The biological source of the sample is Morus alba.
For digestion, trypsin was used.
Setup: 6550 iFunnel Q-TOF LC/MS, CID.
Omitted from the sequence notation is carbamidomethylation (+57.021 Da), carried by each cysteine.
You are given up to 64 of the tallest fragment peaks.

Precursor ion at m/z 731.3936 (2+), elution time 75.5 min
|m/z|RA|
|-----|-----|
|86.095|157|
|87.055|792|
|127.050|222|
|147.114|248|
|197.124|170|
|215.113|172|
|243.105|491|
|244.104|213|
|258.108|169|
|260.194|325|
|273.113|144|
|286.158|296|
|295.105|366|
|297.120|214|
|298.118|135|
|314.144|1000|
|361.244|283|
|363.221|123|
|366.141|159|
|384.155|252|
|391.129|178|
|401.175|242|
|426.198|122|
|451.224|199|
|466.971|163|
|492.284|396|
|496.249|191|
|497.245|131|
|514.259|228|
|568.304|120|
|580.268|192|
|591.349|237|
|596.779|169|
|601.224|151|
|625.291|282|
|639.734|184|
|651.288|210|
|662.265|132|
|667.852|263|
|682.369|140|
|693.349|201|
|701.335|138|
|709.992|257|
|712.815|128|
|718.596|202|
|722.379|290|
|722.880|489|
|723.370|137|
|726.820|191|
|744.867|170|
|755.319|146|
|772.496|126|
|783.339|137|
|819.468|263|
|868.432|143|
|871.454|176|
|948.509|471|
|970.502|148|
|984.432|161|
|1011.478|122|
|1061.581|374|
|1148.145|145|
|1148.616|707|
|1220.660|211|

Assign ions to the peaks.
147.114 [y1 +K]; 260.194 [y2 +L]; 361.244 [y3 +T]; 492.284 [y4 +M]; 591.349 [y5 +V]; 819.468 [y7 +EV]; 948.509 [y8 +E]; 1061.581 [y9 +L]; 1148.616 [y10 +S]; 243.105 [b3 +AGN]; 314.144 [b4 +A]; 401.175 [b5 +S]; 514.259 [b6 +L]; 970.502 [b10]; 297.120 [b4-NH3]; 384.155 [b5-NH3]; 496.249 [b6-H2O]; 497.245 [b6-NH3]; 625.291 [b7-H2O]; 755.319 [b8-NH3]; 215.113 [a3]; 722.379 [precursor-H2O++]; 722.880 [precursor-NH3++]; 86.095 [Imm-L/I]; 87.055 [Imm-N]

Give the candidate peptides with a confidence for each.
  AGNASLEEVVMTLK | good, 90%

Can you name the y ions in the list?
y1, y2, y3, y4, y5, y7, y8, y9 and y10.

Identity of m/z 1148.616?
m/z 1148.616 is identified as y10, representing the last 10 residues (SLEEVVMTLK), charge 1+.

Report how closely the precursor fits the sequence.
A theoretical m/z of 731.3845 puts the error at +12.4 ppm.